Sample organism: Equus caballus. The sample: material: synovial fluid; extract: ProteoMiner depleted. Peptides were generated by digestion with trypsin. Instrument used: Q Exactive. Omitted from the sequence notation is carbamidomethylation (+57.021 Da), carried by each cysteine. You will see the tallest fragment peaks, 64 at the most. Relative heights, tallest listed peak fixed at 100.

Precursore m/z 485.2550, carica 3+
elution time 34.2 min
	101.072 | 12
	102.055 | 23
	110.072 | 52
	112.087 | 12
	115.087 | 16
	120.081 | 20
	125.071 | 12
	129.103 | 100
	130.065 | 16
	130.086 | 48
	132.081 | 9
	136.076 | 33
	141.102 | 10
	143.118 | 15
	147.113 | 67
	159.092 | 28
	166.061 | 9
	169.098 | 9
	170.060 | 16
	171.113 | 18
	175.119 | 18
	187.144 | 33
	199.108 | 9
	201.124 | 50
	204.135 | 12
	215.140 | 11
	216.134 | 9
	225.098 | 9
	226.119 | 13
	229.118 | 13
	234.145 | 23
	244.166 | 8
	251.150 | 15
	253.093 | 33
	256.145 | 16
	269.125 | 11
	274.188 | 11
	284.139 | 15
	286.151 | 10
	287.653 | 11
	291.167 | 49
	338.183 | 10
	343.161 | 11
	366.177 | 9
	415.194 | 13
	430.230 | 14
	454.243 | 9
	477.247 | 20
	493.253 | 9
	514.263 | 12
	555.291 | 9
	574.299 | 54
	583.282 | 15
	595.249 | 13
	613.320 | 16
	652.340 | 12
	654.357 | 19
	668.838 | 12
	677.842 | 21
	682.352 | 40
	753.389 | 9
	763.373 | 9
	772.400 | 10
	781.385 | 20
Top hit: VEERPAPTPWGSK (0.99)
Chemical formula: C65H100N18O20
Monoisotopic mass: 1452.7361 Da
Precursor mass error: +4.8 ppm
Explained intensity: 52%
Bond coverage: 9 of 12
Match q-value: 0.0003
Measured neutral mass: 1452.743 Da
Residues the ladder does not order: E3-R4, P5-A6, P7-T8
Annotation: {"y1": 147.113, "y2": 234.145, "y3": 291.167, "y4": 477.247, "y5": 574.299, "y5++": 287.653, "y7": 772.400, "y11++": 613.320, "y12++": 677.842, "b2": 229.118, "b4": 514.263, "b6": 682.352, "y1-H2O": 129.103, "y1-NH3": 130.086, "y2-H2O": 216.134, "y12-H2O++": 668.838, "a2": 201.124, "a6": 654.357, "int EER": 415.194, "int ERPA": 454.243, "imm(E)": 102.055, "imm(R-NH3)": 112.087, "imm(W)": 159.092}